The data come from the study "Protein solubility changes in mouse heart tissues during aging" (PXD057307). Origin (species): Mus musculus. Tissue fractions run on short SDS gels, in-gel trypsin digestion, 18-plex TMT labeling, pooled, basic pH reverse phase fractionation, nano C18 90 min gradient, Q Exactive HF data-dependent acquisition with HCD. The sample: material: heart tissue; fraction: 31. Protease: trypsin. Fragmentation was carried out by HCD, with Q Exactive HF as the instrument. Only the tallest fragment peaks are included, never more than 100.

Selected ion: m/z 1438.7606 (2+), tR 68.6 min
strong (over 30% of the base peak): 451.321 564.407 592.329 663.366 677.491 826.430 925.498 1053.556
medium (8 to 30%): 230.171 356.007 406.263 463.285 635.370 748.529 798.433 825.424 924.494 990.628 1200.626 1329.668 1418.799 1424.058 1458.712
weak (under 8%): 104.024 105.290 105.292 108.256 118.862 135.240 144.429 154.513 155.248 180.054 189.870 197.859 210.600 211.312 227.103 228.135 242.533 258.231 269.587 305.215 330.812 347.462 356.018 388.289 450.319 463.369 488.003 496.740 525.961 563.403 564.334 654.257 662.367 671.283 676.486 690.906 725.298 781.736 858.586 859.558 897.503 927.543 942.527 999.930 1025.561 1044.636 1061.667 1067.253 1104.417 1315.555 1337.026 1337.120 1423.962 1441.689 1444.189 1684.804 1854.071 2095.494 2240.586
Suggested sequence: [+304.2071]-TGEAYVQFEEPEMANQALLK[+304.2071] 99%
Modifications: a TMTpro tag on the N-terminus and a TMTpro tag on K20
Elemental formula: C116[13C]14H204N26[15N]4O40S
Monoisotopic mass: 2875.4923 Da
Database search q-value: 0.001
Organism: Mus musculus
Measured neutral mass: 2875.507 Da
Fragment annotation: y1 451.32; y2 564.41; y3 677.49; y4 748.53; y6 990.63; y7 1061.67; y10 1418.80; b1 406.26; b2 463.29; b3 592.33; b4 663.37; b5 826.43; b6 925.50; b7 1053.56; b8 1200.63; b9 1329.67; b10 1458.71; b12 1684.80; y5-NH3 859.56; y7-NH3 1044.64; b10-NH3 1441.69; a3 564.33; a4 635.37; a5 798.43; a6 897.50; a7 1025.56; int EP 227.10; int VQ 228.14; int PEMANQ 671.28; tag ion 305.22